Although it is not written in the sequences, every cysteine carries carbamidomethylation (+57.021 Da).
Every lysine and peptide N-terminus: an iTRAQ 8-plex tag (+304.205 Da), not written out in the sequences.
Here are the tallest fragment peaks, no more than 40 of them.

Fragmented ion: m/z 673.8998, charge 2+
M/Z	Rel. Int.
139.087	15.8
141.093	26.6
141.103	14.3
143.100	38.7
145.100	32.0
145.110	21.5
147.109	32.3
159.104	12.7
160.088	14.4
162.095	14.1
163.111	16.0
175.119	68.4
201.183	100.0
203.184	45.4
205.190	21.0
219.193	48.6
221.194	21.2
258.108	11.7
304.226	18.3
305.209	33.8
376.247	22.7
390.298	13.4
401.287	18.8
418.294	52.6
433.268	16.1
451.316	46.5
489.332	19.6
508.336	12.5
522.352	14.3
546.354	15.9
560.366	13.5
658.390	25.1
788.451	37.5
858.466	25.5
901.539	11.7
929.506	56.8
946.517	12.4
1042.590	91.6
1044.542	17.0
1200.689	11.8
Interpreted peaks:
ion	m/z
y1	175.119
y3	401.287
y5	658.390
y7	858.466
y8	929.506
b1	418.294
b2	489.332
b3	560.366
b6	946.517
b7-NH3	1042.590
a1	390.298
Top candidate: LAAEQELIR 99%
Precursor error: -1.6 ppm; Share of listed intensity explained: 35%; Bonds covered: 6 of 8; From protein: Plectin (PLEC, Q15149); Position in protein: 1846-1854; Organism: Homo sapiens; Neutral mass: 1345.785 Da; Residues the ladder does not order: Q5-E6

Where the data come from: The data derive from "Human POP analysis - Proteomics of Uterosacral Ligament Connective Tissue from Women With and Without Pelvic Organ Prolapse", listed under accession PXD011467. The biological source of the sample is Homo sapiens. Sample conditions: material: uterosacral ligament connective tissue. The protein sample was treated with trypsin for digestion. Instrument of acquisition: Q Exactive.